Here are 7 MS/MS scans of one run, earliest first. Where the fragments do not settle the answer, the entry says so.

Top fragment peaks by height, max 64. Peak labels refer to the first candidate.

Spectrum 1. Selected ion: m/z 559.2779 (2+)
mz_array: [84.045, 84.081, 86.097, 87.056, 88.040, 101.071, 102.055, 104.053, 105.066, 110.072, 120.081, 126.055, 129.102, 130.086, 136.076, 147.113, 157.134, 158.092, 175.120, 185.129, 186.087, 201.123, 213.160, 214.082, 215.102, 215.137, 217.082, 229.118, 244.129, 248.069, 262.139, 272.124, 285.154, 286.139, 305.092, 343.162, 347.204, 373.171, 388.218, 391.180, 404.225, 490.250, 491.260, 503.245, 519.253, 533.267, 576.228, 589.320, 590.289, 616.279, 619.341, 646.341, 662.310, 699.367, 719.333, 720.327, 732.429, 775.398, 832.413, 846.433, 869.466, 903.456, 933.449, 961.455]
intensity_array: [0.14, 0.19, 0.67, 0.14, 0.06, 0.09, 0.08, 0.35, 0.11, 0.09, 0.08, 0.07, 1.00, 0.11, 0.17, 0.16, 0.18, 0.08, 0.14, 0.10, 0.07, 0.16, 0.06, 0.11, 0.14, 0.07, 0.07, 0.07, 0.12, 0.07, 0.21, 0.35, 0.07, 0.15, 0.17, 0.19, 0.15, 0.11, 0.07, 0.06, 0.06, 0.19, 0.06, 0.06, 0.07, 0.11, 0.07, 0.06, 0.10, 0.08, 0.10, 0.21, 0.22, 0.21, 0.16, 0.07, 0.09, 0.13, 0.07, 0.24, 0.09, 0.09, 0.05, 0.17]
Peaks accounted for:
y1+: 175.120
y3+: 347.204
y5+: 533.267
y6+: 662.310
y7+: 775.398
y8+: 846.433
y9+: 961.455
b2+: 272.124
b3+: 343.162
y1-NH3+: 158.092
a1+: 129.102
a2+: 244.129
immonium E-H2O: 84.045
immonium L/I: 86.097
immonium D: 88.040
immonium E: 102.055
Plausible peptides:
#1 [+57.0215]-VDALEADATR (60%)
#2 VDALEAD[+57.0215]ATR (10%)
Positional isomers that this scan does not fully resolve.
Precursor neutral mass: 1116.541 Da

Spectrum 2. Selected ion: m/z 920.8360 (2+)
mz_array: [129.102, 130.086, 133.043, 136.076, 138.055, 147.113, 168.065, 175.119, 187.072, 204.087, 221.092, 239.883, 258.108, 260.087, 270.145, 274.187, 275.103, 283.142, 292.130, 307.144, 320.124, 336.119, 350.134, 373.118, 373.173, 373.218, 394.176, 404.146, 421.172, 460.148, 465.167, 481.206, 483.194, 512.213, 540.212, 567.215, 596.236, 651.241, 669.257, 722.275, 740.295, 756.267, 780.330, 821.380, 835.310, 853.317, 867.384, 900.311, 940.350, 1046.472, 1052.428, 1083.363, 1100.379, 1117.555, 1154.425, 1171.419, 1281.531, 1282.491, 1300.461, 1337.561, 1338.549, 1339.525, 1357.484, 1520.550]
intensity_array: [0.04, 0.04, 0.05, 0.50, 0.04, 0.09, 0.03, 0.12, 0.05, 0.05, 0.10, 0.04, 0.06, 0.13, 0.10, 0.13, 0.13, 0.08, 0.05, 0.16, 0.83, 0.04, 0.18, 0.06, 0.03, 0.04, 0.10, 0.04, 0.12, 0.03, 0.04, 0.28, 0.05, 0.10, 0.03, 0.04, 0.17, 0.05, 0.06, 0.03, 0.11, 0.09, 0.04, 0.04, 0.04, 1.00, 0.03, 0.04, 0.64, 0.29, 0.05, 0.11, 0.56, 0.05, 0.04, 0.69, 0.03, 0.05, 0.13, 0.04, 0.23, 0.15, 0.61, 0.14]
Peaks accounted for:
y1+: 147.113
y2+: 307.144
y3+: 394.176
y4+: 481.206
y5+: 596.236
y6+: 756.267
y7+: 853.317
y8+: 940.350
y9+: 1100.379
y10+: 1171.419
y11+: 1300.461
y12+: 1357.484
y13+: 1520.550
b3+: 320.124
b4+: 483.194
b5+: 540.212
b6+: 669.257
b7+: 740.295
b8+: 900.311
y1-H2O+: 129.102
y1-NH3+: 130.086
y7-H2O+: 835.310
y9-NH3+: 1083.363
b6-H2O+: 651.241
b7-H2O+: 722.275
a3+: 292.130
a5+: 512.213
GE internal: 187.072
YG internal: 221.092
GEA internal: 258.108
YGE internal: 350.134
PC[+57.0215]D internal: 373.118
YGEA internal: 421.172
SPC[+57.0215]D internal: 460.148
immonium C(cam): 133.043
immonium Y: 136.076
Plausible peptides:
#1 DGFYGEAC[+57.0215]SPC[+57.0215]DSSC[+57.0215]K via the M+1 peak (99%)
Explained intensity: 78%; Backbone bonds with an ion: 13 of 15; Precursor neutral mass: 1839.657 Da (M+1 peak)

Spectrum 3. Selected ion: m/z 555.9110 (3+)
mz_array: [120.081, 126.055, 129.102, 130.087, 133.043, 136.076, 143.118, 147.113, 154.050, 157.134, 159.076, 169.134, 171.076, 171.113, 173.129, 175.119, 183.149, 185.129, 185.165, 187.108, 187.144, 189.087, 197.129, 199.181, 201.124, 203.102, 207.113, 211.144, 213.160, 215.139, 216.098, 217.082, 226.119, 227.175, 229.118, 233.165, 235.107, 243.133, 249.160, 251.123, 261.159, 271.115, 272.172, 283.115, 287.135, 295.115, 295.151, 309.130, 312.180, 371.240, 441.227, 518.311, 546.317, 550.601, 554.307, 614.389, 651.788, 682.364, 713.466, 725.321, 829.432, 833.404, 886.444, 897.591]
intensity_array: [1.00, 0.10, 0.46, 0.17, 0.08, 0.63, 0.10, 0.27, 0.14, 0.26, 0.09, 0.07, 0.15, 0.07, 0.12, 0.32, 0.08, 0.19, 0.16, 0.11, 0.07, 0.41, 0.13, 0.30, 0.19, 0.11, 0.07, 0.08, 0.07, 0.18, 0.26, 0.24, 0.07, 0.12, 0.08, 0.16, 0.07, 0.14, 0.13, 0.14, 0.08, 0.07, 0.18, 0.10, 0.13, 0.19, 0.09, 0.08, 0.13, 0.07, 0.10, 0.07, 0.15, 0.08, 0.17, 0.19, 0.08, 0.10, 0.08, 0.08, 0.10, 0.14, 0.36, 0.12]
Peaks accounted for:
y1+: 175.119
y2+: 312.180
y3+: 441.227
y4+: 554.307
y5+: 682.364
y6+: 829.432
y10++: 651.788
y11++: 725.321
b2+: 217.082
y2-NH3+: 295.151
a2+: 189.087
immonium F: 120.081
Plausible peptides:
#1 SEFDDENFQLEHR (99%)
Explained intensity: 27%; Backbone bonds with an ion: 8 of 12; Protein: Peptidyl-prolyl cis-trans isomerase (GL50803_0017000, A8BJP8); Precursor neutral mass: 1664.711 Da

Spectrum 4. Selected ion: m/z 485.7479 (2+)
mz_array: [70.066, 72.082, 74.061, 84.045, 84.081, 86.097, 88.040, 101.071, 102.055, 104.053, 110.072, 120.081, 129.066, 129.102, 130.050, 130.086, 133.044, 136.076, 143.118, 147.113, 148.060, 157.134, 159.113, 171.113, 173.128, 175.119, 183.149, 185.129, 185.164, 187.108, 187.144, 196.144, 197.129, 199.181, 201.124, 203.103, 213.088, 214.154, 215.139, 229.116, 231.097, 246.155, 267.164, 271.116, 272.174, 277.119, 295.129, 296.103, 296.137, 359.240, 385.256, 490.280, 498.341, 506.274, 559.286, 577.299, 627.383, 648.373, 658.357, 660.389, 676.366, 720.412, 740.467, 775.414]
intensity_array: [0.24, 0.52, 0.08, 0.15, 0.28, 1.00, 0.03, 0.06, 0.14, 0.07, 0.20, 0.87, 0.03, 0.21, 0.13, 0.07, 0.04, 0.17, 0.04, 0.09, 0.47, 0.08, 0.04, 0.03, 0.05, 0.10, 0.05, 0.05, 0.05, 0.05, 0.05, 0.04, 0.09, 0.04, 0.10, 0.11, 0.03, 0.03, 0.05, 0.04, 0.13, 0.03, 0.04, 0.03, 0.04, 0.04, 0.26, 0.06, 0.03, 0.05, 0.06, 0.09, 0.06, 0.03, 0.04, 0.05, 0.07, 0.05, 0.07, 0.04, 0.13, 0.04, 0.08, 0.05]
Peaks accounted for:
y1+: 148.060
y2+: 295.129
b5+: 577.299
b6+: 676.366
y1-H2O+: 130.050
y2-H2O+: 277.119
b5-H2O+: 559.286
b6-H2O+: 658.357
a6+: 648.373
immonium V: 72.082
immonium T: 74.061
immonium E-H2O: 84.045
immonium K-NH3: 84.081
immonium E: 102.055
immonium F: 120.081
Plausible peptides:
#1 KAFETVFE (60%)
Precursor neutral mass: 969.481 Da

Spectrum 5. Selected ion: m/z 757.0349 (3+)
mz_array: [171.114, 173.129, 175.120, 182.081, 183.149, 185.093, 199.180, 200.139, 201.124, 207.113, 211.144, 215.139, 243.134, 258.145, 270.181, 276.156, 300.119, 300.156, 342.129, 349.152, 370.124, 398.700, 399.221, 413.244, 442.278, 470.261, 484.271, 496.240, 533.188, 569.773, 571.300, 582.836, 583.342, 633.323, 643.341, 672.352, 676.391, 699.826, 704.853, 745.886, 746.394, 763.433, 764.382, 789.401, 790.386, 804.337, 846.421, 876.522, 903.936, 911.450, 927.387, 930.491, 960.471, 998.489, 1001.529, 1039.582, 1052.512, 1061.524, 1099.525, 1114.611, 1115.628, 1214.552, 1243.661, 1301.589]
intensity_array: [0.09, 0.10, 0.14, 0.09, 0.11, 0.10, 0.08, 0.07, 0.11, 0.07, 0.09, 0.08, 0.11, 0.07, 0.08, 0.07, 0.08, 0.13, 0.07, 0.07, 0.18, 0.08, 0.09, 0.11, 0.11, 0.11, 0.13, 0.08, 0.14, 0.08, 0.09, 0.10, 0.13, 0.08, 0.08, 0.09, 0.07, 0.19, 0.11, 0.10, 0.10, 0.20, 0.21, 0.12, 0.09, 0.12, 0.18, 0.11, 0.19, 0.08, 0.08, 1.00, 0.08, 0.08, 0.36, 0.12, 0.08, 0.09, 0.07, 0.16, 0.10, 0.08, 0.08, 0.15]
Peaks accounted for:
y1+: 175.120
y10++: 571.300
y12++: 672.352
y13++: 745.886
y14++: 789.401
y15++: 846.421
y16++: 903.936
y17++: 960.471
b3+: 349.152
y19-NH3++: 1052.512
a2+: 207.113
y13++ 13C: 746.394
Plausible peptides:
#1 FSNLDNSFTTPTTPDADIRR via the M+1 peak (90%)
Explained intensity: 17%; Backbone bonds with an ion: 8 of 19; Protein: Ankyrin repeat protein 1 (GL50803_00137684, A8BEL1); Precursor neutral mass: 2268.083 Da (M+1 peak)

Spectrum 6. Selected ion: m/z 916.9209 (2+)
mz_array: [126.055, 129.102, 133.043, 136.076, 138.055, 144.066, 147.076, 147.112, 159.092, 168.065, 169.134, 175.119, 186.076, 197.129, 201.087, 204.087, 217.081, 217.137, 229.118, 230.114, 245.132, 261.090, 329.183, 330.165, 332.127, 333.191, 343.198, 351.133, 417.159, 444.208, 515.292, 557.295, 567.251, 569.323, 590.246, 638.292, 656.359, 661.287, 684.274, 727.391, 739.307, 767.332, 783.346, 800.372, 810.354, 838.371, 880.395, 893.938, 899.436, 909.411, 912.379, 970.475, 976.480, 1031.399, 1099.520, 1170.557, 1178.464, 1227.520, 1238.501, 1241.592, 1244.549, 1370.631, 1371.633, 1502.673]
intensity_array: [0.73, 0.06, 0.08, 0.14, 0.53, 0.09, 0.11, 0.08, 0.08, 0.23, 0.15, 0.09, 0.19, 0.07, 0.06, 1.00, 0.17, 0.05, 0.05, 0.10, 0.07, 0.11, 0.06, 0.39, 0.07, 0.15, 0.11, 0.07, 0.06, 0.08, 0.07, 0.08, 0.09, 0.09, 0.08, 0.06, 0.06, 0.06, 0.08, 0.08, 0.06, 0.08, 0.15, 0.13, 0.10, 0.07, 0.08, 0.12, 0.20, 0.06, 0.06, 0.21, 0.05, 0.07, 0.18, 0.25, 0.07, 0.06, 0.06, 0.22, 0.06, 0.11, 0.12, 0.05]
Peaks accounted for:
y1+: 147.112
y2+: 333.191
y4+: 569.323
y6+: 727.391
y8+: 899.436
y9+: 970.475
y10+: 1099.520
y11+: 1170.557
y12+: 1241.592
y13+: 1370.631
b2+: 217.081
b3+: 330.165
b5+: 590.246
b6+: 661.287
y1-H2O+: 129.102
MEA internal: 332.127
immonium W: 159.092
y13+ 13C: 1371.633
Plausible peptides:
#1 TDLMEAAEAGDSAHVWK via the M+2 peak (99%)
Explained intensity: 30%; Backbone bonds with an ion: 12 of 16; Protein: Ankyrin repeat protein 1 (GL50803_0017551, A8BPT2); Precursor neutral mass: 1831.827 Da (M+2 peak)

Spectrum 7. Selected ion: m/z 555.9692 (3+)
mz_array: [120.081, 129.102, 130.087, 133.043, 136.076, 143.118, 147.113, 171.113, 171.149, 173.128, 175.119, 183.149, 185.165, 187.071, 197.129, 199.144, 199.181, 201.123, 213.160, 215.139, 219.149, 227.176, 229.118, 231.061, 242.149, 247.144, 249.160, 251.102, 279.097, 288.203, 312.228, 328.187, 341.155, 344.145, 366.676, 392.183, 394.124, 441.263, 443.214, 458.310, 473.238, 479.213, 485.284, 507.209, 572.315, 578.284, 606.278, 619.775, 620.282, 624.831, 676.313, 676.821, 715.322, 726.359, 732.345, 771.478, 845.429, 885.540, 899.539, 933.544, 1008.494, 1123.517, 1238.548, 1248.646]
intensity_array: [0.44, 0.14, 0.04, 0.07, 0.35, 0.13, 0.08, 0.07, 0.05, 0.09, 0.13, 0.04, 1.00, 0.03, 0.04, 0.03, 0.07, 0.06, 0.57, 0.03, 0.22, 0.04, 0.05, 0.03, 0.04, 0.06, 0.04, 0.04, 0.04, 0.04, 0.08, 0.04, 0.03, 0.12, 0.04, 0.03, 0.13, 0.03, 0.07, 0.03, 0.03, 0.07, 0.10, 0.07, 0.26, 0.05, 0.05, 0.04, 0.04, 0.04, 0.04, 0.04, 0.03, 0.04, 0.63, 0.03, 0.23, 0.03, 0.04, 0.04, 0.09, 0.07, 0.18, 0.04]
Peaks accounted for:
y1+: 147.113
y8+: 933.544
y11+: 1248.646
y11++: 624.831
b2+: 247.144
y1-H2O+: 129.102
y1-NH3+: 130.087
a2+: 219.149
GIA internal: 242.149
IDV internal: 328.187
PFID internal: 473.238
immonium F: 120.081
Plausible peptides:
#1 FVGIADESPFIDVKK via the M+1 peak (35%)
Precursor neutral mass: 1664.886 Da (M+1 peak)

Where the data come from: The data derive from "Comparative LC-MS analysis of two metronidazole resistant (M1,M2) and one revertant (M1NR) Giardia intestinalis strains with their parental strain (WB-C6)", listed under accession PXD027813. Organism of origin: Giardia lamblia ATCC 50803. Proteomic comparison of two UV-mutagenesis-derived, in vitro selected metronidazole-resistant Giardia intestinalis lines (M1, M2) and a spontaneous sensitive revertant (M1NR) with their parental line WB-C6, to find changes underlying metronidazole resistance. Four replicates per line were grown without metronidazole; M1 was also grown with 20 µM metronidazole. Conditions of this sample: material: trophozoite cells; medium: TYI-S-33; strain: WB-C6; genotype: parental, metronidazole sensitive. Cleavage enzyme: trypsin. Fragmentation by HCD; spectra measured on Q Exactive Plus.